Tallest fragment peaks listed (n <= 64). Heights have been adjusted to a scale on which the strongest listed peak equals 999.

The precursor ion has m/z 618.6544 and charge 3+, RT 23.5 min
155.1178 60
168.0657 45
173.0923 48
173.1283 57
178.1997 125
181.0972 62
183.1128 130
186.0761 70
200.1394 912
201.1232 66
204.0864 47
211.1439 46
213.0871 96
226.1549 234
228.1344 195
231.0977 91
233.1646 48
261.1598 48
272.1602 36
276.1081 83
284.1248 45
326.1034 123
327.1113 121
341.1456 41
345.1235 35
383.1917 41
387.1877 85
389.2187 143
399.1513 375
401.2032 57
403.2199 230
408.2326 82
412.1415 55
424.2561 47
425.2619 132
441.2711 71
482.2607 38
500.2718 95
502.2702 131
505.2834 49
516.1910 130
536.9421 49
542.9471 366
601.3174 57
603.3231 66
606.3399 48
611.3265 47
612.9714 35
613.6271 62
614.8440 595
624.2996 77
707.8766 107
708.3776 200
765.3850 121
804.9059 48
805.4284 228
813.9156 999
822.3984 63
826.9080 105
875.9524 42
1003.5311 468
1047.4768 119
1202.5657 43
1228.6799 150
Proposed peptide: NLPDADPKPTPPADHLR 99%
Modifications: none | Calculated monoisotopic mass: 1852.9432 Da | Explained intensity: 68% | Cleavages seen: 9 of 16 | Protein: L-ascorbate peroxidase (LOC112285230, A9U1S4) | Precursor neutral mass: 1852.941 Da | Order not fixed by the main ion series: N1-L2, A5-D6, P7-K8, P9-T10, A13-D14, H15-R17
Peak annotations:
- 425.2619: y3
- 611.3265: y5
- 708.3776: y6
- 805.4284: y7
- 403.2199: y7 2+
- 1003.5311: y9
- 502.2702: y9 2+
- 1228.6799: y11
- 614.8440: y11 2+
- 707.8766: y13 2+
- 765.3850: y14 2+
- 813.9156: y15 2+
- 542.9471: y15 3+
- 228.1344: b2
- 408.2326: y3-NH3
- 804.9059: y15-H2O 2+
- 200.1394: a2
- 211.1439: LP internal
- 213.0871: PD internal
- 226.1549: PK internal
- 284.1248: PDA internal
- 399.1513: PDAD internal
- 424.2561: PKPT internal
- 624.2996: PDADPK internal

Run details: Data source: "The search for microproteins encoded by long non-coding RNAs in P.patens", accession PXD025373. The sample was prepared from Physcomitrium patens. Recorded for this sample: material: gametophore; extract: endogenous peptides. No digest: the peptides were measured without adding a protease. Mass spectrometer: Q Exactive HF. Fragmentation method: HCD.